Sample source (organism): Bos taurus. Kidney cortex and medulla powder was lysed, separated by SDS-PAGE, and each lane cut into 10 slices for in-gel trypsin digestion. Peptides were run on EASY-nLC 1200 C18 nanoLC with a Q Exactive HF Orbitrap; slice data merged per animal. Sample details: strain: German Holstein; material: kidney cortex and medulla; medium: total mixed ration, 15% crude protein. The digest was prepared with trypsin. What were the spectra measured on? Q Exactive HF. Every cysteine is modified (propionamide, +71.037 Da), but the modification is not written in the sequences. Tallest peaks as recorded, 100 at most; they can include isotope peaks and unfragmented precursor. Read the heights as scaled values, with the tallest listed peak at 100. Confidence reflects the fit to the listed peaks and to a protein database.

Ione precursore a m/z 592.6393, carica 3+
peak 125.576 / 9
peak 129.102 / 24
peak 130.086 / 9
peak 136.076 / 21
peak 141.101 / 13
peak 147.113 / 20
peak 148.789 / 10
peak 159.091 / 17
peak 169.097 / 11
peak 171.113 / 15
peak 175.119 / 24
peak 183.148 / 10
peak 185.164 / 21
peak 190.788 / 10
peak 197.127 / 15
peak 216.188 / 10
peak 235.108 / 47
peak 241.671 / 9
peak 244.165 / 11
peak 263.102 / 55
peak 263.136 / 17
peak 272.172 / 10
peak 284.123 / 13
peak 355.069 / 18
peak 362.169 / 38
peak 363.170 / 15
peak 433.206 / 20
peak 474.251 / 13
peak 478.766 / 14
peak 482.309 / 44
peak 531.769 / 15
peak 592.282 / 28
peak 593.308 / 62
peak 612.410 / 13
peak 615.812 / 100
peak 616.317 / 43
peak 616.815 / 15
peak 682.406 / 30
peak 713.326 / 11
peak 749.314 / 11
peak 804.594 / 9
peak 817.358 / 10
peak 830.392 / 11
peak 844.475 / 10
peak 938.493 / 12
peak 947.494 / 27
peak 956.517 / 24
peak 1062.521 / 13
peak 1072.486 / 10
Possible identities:
  DFVALPADGPSSHPPIR (99%)
Modified residues: none
Formula: C80H122N22O24
Calculated mass: 1774.9002 Da
Share of listed intensity explained: 51%
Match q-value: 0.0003
Observed mass: 1774.896 Da
Residues whose order the peaks leave open: D1-F2, P6-A7, G9-H13, P14-I16
Annotation: internal PA-CO at 141.101, internal PA at 169.097, internal VA at 171.113, y1+ at 175.119, a2+ at 235.108, b2+ at 263.102, internal PAD at 284.123, b3+ at 362.169, b3+ isotope at 363.170, b4+ at 433.206, y9++ at 474.251, y4+ at 482.309, y10++ at 531.769, y12++ at 615.812, y12++ isotope at 616.317, y12++ 2nd isotope at 616.815, y9+ at 947.494, y10+ at 1062.521